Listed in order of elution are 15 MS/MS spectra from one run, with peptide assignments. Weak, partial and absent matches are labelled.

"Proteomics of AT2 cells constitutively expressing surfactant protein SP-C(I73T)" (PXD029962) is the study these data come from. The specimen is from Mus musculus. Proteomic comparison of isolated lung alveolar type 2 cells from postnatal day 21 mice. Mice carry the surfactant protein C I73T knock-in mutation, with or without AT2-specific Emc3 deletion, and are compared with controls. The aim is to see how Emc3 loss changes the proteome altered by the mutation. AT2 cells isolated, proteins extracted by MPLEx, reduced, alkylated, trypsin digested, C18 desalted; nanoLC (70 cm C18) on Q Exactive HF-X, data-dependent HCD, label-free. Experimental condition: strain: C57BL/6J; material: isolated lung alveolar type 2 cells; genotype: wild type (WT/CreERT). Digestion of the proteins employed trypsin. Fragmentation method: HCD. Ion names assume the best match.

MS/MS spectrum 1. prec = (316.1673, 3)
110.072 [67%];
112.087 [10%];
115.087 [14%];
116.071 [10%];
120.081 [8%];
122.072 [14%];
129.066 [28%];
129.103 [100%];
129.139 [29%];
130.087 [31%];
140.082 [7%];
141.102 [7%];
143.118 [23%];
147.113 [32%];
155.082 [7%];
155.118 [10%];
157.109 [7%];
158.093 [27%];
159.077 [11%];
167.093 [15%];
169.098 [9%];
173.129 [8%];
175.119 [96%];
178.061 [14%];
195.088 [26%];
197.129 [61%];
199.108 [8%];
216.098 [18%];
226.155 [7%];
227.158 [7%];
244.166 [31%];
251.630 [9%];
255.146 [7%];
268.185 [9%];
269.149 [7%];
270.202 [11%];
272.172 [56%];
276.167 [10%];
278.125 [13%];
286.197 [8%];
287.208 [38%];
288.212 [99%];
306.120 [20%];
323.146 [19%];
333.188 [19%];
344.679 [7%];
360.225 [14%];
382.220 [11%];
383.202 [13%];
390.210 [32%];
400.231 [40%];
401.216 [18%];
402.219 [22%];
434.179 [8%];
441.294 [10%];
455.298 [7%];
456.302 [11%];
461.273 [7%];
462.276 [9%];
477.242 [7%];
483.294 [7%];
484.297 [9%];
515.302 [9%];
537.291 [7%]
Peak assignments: no ion series assigned
Top hit: not identified

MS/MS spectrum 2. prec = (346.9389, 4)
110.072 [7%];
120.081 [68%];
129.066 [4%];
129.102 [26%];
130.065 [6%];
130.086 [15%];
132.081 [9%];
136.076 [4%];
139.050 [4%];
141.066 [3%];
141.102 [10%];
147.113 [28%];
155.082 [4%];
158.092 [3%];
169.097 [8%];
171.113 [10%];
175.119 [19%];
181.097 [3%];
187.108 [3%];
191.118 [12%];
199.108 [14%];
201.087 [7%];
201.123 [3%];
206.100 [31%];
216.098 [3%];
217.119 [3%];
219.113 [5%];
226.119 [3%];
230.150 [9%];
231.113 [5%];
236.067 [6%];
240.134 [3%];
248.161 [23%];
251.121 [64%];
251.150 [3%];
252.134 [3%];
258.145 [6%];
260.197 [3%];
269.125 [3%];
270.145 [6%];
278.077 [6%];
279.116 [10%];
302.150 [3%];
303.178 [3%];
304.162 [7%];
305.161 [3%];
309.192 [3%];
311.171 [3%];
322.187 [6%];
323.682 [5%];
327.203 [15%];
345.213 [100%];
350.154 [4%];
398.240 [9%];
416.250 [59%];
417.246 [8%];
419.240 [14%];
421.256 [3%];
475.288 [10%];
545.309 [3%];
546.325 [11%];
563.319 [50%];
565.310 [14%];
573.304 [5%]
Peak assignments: no ion series assigned
Top hit: unidentified

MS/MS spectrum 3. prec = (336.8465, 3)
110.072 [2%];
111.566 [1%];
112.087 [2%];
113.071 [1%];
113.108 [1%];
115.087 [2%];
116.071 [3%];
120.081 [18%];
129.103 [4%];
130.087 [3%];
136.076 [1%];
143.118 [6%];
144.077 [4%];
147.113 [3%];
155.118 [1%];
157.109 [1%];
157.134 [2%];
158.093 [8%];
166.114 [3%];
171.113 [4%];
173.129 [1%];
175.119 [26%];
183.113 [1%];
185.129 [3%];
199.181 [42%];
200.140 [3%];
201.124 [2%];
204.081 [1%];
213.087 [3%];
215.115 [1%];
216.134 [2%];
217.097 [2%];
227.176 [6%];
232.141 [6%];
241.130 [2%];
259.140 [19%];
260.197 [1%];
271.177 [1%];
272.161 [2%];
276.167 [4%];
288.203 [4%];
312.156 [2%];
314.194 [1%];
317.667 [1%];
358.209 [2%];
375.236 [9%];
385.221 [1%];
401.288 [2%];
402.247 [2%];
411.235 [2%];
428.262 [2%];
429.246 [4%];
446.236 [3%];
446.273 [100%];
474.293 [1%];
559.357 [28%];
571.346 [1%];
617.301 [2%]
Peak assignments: 175.119: y1 +R | 166.114: y2++ +R | 317.667: y5++ +STD | 157.109: y1-H2O | 158.093: y1-NH3 | 314.194: y2-NH3 | 215.115: y3-NH3++ | 617.301: y5-NH3 | 112.087: R-NH3 immonium | 120.081: F immonium
Top hit: FNISTDRR, 0.35; alternatively REEFASIR isolated at M+1, 0.15
More than one peptide fits the precursor and some of the fragments.

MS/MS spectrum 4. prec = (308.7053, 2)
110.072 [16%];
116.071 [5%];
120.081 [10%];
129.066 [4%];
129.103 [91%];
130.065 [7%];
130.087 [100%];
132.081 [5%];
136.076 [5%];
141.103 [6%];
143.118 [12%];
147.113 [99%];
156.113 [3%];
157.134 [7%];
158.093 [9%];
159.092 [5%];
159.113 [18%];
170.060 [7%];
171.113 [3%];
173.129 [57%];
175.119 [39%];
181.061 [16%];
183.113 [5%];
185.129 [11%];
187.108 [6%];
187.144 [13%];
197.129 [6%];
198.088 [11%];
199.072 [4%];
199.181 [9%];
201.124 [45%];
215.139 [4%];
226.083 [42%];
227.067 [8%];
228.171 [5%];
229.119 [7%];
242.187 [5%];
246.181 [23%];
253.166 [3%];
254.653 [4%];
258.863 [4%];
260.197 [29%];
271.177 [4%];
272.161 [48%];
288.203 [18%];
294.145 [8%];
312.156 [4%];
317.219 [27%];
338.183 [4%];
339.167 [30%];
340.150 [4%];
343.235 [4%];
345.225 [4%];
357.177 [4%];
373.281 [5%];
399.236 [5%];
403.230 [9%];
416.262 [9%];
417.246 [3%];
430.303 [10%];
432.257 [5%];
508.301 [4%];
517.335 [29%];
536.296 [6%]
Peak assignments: no ion series assigned
Top hit: unknown

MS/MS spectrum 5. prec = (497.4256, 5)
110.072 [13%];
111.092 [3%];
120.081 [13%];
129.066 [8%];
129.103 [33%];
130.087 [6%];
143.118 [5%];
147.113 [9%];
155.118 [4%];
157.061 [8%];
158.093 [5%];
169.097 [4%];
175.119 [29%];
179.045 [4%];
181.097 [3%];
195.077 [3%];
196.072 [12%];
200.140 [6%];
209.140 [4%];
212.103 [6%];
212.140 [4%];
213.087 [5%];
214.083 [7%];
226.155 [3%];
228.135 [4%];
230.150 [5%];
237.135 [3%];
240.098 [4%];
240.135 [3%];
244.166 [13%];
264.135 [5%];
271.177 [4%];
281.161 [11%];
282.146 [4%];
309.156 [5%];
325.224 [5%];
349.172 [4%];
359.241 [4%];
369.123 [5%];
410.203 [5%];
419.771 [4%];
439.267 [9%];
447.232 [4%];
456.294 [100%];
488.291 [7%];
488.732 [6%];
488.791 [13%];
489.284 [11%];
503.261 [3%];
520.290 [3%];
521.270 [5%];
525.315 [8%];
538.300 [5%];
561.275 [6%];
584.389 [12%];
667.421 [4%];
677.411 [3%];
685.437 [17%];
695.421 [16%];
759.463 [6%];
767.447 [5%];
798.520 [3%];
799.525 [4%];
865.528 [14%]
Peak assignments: no ion series assigned
Top hit: not identified

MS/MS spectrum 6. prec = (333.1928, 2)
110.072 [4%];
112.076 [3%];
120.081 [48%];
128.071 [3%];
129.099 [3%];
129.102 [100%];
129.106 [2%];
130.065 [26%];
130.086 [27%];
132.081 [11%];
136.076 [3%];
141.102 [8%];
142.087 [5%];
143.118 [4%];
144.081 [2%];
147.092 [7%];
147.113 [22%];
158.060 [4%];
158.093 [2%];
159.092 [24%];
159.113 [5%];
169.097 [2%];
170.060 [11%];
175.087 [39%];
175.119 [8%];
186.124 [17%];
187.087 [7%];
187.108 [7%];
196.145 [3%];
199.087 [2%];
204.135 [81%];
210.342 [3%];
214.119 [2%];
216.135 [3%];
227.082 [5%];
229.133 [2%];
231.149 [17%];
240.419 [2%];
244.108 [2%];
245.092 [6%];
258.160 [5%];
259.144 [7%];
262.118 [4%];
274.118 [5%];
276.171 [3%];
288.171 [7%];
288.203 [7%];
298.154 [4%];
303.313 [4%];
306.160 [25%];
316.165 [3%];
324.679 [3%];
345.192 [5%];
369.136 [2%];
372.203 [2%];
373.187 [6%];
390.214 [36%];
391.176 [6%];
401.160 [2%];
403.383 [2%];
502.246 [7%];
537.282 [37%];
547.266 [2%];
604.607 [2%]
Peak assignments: no ion series assigned
Top hit: unidentified

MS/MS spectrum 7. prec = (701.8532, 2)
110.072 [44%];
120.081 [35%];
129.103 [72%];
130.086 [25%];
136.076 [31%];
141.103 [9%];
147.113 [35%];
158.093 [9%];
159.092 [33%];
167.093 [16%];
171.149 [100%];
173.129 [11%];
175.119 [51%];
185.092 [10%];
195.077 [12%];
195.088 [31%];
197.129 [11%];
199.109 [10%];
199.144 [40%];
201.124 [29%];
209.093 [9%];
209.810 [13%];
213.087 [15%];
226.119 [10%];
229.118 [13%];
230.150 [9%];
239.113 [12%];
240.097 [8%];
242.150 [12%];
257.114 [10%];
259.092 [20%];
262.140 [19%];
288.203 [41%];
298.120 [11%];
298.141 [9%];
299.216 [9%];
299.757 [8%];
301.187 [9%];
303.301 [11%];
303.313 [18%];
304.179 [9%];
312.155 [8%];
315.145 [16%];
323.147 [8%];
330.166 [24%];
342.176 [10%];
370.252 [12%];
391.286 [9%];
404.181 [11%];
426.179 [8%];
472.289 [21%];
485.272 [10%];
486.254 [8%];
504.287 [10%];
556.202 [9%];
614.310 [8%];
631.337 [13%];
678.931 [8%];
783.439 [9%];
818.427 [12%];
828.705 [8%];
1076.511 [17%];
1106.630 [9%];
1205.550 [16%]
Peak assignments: no ion series assigned
Top hit: unidentified

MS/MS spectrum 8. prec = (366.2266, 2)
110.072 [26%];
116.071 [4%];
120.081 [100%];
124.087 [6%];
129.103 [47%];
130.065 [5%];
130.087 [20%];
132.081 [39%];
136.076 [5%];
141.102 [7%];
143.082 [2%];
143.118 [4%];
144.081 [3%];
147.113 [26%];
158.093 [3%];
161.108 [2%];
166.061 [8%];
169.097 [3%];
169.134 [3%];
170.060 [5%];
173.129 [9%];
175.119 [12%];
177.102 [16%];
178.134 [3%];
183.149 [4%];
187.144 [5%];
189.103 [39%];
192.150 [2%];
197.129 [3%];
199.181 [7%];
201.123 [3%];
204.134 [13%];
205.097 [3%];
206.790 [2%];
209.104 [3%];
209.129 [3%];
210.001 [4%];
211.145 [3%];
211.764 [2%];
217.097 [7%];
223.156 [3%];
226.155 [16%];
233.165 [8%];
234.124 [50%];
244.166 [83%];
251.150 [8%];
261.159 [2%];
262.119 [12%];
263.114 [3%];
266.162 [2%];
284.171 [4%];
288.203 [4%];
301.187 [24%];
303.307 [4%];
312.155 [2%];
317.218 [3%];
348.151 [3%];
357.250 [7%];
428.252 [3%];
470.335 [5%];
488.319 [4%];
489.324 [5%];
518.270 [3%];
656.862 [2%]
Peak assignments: no ion series assigned
Top hit: no reliable match

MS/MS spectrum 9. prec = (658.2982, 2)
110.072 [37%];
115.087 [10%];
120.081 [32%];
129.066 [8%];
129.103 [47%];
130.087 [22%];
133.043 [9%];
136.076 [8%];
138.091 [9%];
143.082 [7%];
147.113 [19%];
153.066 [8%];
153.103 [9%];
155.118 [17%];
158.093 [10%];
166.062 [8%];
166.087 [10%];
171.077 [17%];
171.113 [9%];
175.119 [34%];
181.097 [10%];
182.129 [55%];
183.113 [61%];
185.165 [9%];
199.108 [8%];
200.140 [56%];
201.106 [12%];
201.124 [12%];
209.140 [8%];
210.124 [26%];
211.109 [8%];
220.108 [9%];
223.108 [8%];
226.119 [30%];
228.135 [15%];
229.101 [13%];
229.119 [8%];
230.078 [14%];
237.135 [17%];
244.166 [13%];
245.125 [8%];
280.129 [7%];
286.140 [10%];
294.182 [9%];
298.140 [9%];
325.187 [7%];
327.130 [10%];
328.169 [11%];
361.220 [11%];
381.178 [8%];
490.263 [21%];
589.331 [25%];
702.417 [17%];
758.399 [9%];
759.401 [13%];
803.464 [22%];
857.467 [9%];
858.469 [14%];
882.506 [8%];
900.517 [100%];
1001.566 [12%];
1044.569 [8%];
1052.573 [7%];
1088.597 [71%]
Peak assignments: no ion series assigned
Top hit: none found

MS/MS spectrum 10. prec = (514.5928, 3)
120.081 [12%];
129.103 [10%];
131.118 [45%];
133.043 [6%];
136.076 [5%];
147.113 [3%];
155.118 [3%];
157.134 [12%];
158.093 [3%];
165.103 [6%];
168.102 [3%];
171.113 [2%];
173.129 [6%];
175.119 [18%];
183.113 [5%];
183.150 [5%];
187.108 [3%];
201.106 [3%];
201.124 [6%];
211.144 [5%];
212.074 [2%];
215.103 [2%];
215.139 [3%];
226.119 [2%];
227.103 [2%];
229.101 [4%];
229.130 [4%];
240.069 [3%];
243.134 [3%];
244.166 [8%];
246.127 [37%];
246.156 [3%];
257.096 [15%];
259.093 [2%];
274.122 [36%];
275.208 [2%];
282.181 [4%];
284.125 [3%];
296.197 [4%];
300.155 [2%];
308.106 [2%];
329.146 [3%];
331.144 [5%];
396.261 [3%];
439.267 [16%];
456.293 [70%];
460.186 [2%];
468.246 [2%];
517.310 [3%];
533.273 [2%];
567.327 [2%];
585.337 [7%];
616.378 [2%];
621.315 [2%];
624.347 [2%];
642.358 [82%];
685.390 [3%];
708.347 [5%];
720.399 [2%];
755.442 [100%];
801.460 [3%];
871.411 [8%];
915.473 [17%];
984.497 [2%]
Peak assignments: 175.119: y1 +R | 621.315: y5 | 708.347: y6 +S | 871.411: y7 +Y | 984.497: y8 +I | 187.108: b2 +VS | 158.093: y1-NH3 | 282.181: b3-H2O | 133.043: C(cam) immonium | 136.076: Y immonium
Top hit: VSLEEIYSGC(cam)TKR, 0.80
Likely interfering peptide: LC(cam)LGEPLAR/2 at m/z 514.78, with 246.156: y2 | 274.122: b2 | 456.293: y4 | 585.337: y5 | 642.358: y6 | 755.442: y7 | 915.473: y8

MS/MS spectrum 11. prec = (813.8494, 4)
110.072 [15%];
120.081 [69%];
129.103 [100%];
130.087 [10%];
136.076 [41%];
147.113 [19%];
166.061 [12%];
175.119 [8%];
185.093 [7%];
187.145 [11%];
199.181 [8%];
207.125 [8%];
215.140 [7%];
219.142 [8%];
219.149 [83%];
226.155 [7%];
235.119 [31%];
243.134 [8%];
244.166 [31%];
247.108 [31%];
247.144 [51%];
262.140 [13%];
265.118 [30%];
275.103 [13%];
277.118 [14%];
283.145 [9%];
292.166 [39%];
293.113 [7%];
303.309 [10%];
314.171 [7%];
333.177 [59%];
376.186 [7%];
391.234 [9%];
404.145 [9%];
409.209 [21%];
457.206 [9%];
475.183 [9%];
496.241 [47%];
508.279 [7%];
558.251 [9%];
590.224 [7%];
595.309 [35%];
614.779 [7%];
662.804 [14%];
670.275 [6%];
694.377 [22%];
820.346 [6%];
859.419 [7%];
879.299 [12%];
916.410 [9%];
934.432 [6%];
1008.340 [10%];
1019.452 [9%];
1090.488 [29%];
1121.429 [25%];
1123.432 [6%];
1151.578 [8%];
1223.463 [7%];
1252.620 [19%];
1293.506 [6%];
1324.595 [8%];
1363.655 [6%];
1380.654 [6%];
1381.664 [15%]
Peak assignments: no ion series assigned
Top hit: not identified

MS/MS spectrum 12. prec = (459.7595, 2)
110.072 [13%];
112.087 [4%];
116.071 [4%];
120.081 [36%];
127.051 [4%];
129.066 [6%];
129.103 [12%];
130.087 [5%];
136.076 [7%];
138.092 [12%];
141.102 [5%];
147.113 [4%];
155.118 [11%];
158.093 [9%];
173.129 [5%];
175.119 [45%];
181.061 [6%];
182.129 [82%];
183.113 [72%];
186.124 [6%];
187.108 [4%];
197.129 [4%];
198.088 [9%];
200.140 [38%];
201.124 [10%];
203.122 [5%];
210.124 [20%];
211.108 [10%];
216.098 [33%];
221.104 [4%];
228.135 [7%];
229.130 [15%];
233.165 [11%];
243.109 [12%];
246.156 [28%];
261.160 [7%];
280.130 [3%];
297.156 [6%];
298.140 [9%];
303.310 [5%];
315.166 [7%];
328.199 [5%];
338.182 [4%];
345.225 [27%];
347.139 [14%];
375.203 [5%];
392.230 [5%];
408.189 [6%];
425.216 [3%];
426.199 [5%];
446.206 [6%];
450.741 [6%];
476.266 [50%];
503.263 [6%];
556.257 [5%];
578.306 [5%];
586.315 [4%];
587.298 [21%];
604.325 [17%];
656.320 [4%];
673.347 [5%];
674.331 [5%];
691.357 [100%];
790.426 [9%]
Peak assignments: no ion series assigned
Top hit: no peptide assigned

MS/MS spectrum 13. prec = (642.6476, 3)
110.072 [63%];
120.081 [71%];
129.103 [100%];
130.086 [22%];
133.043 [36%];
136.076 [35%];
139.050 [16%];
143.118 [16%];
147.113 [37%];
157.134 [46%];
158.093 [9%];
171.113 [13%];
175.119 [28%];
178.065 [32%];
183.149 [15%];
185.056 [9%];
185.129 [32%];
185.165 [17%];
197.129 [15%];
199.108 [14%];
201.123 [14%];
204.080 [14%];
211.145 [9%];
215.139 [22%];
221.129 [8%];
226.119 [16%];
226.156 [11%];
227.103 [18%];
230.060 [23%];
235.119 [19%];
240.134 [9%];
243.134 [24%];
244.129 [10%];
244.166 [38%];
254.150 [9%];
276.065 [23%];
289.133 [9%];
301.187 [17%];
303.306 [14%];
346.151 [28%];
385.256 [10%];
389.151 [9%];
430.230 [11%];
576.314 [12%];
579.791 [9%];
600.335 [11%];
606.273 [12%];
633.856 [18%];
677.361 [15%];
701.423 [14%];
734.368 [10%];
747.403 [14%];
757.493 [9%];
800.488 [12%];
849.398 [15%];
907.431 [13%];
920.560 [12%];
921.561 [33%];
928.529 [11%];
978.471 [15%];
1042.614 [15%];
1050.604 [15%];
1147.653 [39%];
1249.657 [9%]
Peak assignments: 147.113: y1 +K | 244.166: y2 +P | 576.314: y5 +FAN | 677.361: y6 +T | 1249.657: y12 | 276.065: b2 +C(cam)D | 389.151: b3 +L | 129.103: y1-H2O | 130.086: y1-NH3 | 226.156: y2-H2O | 133.043: a1 | 120.081: F immonium
Top hit: C(cam)DLC(cam)KPGFTGLTFANPK, 0.90
Likely interfering peptide: C(cam)C(cam)AADDKEAC(cam)FAVEGPK/3 at m/z 643.28, with 301.187: y3 | 430.230: y4 | 600.335: y6 | 747.403: y7 | 907.431: y8 | 978.471: y9

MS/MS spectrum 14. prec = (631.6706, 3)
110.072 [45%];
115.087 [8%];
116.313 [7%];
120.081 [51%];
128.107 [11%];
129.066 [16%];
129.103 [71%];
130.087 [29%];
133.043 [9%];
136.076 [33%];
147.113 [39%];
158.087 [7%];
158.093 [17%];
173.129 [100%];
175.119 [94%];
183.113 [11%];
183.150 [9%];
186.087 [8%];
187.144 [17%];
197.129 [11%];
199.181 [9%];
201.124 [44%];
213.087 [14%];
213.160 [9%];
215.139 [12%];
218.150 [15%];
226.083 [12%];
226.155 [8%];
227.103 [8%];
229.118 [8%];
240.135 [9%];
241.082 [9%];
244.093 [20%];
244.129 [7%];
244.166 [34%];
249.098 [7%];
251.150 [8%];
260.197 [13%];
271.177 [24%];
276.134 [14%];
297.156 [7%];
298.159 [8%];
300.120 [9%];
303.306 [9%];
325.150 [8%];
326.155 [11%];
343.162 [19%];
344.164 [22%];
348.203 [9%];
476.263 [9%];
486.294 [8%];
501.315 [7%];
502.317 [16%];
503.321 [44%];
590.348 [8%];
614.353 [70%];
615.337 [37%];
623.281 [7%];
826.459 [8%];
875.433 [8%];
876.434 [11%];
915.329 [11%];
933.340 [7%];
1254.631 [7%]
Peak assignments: no ion series assigned
Top hit: no peptide assigned

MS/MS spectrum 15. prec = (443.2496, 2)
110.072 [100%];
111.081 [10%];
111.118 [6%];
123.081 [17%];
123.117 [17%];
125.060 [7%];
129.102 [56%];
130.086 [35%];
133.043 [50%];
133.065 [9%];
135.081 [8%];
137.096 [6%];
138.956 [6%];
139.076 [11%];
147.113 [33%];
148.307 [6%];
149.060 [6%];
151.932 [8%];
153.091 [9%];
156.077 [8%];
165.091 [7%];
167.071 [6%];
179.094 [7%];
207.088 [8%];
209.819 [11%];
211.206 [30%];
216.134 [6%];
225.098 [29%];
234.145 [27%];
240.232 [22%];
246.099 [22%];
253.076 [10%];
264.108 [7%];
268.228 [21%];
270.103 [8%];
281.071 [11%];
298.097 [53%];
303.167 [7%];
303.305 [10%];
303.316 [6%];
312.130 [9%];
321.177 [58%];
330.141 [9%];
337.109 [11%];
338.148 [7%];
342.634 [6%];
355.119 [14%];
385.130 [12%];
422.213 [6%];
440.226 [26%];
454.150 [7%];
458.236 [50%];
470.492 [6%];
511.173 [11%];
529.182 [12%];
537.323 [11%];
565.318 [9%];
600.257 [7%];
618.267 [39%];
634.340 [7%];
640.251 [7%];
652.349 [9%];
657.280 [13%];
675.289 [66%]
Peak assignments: 147.113: y1 +K | 234.145: y2 +S | 321.177: y3 +S | 458.236: y4 +H | 565.318: b5 | 652.349: b6 +S | 129.102: y1-H2O | 130.086: y1-NH3 | 216.134: y2-H2O | 303.167: y3-H2O | 440.226: y4-H2O | 634.340: b6-H2O | 537.323: a5 | 312.130: int. HSS | 110.072: H immonium
Top hit: LRSAHSSK, 0.75